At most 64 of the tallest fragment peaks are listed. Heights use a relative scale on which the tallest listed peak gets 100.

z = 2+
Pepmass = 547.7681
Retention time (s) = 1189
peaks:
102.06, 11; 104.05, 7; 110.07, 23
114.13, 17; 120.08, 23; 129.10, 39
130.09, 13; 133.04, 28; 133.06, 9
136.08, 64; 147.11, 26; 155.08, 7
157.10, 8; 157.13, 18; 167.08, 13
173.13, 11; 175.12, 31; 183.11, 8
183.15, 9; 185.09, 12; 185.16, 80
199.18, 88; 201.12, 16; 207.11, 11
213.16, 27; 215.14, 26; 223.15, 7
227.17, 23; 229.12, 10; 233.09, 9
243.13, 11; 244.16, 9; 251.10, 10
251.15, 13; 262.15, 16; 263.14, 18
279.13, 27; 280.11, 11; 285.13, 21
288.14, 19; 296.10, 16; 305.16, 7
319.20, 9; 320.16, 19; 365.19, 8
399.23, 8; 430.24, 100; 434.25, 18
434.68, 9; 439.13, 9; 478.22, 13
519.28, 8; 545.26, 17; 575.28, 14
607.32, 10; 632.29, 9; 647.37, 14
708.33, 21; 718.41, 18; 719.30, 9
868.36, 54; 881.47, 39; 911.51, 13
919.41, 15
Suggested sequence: LIC[Carbamidomethyl]YDPASR, probability 99%
Mods: carbamidomethylation on C3
Calculated monoisotopic mass: 1093.5226 Da
Bond coverage: 6 of 8
Protein match: Cyclin-dependent kinase F-1 (CDKF-1, O80345)
Protein's organism: Arabidopsis thaliana
Observed mass: 1093.522 Da
Order not shown by the fragments: P6-A7
Fragment assignments:
C(cam) immonium	133.04
Y immonium	136.08
y1	175.12
a2	199.18
y4-NH3²⁺	207.11
b2	227.17
y2	262.15
y4	430.24
y7²⁺	434.68
int C[Carbamidomethyl]YD	439.13
y5	545.26
y6	708.33
y7	868.36

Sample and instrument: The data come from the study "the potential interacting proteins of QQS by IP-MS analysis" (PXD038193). The biological source of the sample is Arabidopsis thaliana. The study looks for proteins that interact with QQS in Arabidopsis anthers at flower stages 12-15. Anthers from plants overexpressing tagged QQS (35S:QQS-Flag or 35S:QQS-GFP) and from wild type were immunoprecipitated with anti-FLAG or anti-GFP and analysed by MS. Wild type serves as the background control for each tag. Digested with trypsin. Fragmentation by HCD; spectra measured on LTQ.